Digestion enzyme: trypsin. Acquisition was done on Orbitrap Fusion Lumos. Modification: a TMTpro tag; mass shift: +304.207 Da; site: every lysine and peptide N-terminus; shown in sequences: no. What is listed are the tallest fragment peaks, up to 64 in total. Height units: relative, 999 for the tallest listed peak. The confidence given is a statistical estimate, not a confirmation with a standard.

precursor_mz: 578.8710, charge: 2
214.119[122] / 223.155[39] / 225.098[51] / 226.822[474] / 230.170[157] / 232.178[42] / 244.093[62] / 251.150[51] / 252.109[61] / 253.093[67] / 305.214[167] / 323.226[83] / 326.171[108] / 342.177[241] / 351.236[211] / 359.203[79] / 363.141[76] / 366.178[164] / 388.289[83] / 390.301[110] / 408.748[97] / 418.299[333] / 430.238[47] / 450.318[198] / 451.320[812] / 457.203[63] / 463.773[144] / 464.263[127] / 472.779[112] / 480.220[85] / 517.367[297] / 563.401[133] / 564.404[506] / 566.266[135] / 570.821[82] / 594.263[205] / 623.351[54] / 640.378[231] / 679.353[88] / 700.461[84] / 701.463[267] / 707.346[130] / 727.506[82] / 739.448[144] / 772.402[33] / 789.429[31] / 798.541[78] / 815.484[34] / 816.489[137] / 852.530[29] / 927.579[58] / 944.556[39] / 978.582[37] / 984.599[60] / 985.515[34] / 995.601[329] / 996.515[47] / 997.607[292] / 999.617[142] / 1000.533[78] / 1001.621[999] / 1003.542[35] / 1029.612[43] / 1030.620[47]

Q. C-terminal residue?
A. Arginine (R).

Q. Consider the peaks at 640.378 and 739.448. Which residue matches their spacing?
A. Subtraction gives 99.070, which matches the residue mass of valine (V) (99.068).

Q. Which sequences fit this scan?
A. LVPIAPSR - 0.95

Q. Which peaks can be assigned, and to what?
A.
359.203,y3
430.238,y4
640.378,y6
739.448,y7
418.299,b1
517.367,b2
727.506,b4
798.541,b5
342.177,y3-NH3
623.351,y6-NH3
390.301,a1
305.214,tag ion

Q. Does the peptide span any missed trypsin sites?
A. Missed sites: 0.

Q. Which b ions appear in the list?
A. b1, b2, b4 and b5.

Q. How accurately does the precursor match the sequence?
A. Calculated m/z: 578.8723; error: -2.2 ppm.

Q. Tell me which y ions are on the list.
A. y3, y4, y6 and y7.